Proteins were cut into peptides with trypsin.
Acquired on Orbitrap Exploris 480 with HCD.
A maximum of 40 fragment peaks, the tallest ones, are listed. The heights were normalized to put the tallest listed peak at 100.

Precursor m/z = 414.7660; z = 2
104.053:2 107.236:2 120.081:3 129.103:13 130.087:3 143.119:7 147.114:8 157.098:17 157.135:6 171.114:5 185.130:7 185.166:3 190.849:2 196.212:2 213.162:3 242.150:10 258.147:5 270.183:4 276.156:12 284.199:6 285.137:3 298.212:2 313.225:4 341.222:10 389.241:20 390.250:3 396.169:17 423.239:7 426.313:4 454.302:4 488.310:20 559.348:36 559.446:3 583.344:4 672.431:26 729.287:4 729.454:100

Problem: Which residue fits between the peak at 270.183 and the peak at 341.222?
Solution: Subtraction gives 71.039, which matches the residue mass of alanine (A) (71.037).

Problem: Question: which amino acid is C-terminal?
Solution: Residue: lysine (K).

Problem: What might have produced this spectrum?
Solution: VGLAVLEK - 99%

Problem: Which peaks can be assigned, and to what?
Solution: {"a2+": 129.103, "y1-NH3+": 130.087, "int. GL-CO": 143.119, "y1+": 147.114, "b2+": 157.098, "int. LA-CO": 157.135, "int. GL": 171.114, "int. LA": 185.130, "int. VL-CO": 185.166, "int. VL": 213.162, "int. GLA": 242.150, "y2-H2O+": 258.147, "b3+": 270.183, "y2+": 276.156, "int. LAV": 284.199, "a4+": 313.225, "b4+": 341.222, "y3+": 389.241, "y4+": 488.310, "y5+": 559.348, "y6+": 672.431, "y7+": 729.454}

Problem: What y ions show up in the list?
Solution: y1, y2, y3, y4, y5, y6 and y7.

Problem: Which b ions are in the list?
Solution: b2, b3 and b4.

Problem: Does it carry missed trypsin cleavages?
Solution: No missed cleavages.

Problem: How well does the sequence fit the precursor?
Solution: With a calculated m/z of 414.7631, the error comes to +7.0 ppm.